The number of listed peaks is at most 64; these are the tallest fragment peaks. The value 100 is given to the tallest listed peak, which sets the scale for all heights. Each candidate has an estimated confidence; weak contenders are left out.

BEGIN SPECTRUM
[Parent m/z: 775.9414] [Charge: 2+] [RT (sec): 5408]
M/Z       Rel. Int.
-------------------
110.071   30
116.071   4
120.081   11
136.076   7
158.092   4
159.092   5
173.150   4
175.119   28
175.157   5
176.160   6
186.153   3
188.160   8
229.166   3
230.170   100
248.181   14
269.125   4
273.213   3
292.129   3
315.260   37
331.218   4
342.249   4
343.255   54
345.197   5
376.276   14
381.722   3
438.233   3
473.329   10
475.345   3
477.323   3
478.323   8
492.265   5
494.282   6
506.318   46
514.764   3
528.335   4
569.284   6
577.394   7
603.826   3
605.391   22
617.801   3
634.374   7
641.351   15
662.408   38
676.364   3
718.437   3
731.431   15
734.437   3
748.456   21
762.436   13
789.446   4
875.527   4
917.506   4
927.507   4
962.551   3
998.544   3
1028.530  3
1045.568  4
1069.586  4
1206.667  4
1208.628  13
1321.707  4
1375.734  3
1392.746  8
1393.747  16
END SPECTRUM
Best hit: [TMT6plex]-IYQQLSATLER
Estimated confidence: secure
Formula: C66[13C]4H116N17[15N]O21 | Calculated mass: 1549.8667 Da | Share of listed intensity explained: 50% | Bonds covered: 7 of 10 | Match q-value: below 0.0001 | Protein match: Probable E3 ubiquitin-protein ligase HERC1 (HERC1, Q15751) | Protein positions: 1728-1738 | Measured neutral mass: 1549.868 Da | Residues the ladder does not order: A7-E10
Peaks accounted for:
* 230.170 = tag ion
* 343.255 = b1
* 506.318 = b2
* 315.260 = a1
* 175.119 = y1
* 1208.628 = y10
* 762.436 = b4
* 478.323 = a2
* 634.374 = b3
* 136.076 = imm(Y)
* 158.092 = y1-NH3
* 1045.568 = y9
* 917.506 = y8
* 875.527 = b5
* 789.446 = y7
* 962.551 = b6
* 676.364 = y6
* 734.437 = a4
* 1028.530 = y9-NH3

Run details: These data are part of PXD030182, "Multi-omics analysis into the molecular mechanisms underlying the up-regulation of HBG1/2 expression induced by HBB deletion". The sample derives from Homo sapiens. Sample details: strain: HUDEP2; material: cells; mixed conditions: wild type and HBB knockout. The peptides come from proteins digested with trypsin. Recorded with HCD fragmentation (instrument: LTQ Orbitrap).